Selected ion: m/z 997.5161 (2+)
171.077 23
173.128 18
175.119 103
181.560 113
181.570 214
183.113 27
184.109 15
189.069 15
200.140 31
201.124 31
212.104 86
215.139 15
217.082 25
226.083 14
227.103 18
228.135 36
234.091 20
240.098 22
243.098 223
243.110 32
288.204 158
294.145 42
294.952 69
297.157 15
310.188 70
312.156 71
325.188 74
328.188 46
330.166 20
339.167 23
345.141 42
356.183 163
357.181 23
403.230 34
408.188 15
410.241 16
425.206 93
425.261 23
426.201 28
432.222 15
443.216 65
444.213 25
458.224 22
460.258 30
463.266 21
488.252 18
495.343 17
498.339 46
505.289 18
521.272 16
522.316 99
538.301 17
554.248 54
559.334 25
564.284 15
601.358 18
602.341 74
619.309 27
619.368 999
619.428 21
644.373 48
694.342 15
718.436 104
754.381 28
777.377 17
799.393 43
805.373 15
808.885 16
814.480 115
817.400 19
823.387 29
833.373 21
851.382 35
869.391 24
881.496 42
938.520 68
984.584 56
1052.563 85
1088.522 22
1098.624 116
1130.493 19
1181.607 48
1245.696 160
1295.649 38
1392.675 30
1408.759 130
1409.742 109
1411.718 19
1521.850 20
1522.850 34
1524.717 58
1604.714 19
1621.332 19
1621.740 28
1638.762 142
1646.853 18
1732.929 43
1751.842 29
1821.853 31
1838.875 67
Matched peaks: y1+ +R (175.119), y2+ +I (288.204), y3+ +D (403.230), y5+ +AK[Acetyl] (644.373), y7+ +GL (814.480), y8+ +K[Acetyl] (984.584), y9+ +N (1098.624), y10+ +F (1245.696), y11+ +Y (1408.759), y12+ +L (1521.850), y14+ +PN (1732.929), a2+ (234.091), y12+ isotope (1522.850)
Interpretation: C[Carbamidomethyl]TPNLYFNK[Acetyl]GLAK[Acetyl]DIR
Confidence: very likely, 90%
Theoretical neutral mass: 1993.0091 Da | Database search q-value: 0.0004 | Species: Saccharomyces cerevisiae

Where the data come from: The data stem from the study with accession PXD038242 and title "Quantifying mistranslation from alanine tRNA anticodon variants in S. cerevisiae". This sample is of Saccharomyces cerevisiae origin. Recorded for this sample: material: cells; medium: medium lacking leucine and uracil. Cleaved with trypsin. Spectra were acquired by HCD fragmentation; the instrument was Orbitrap Eclipse.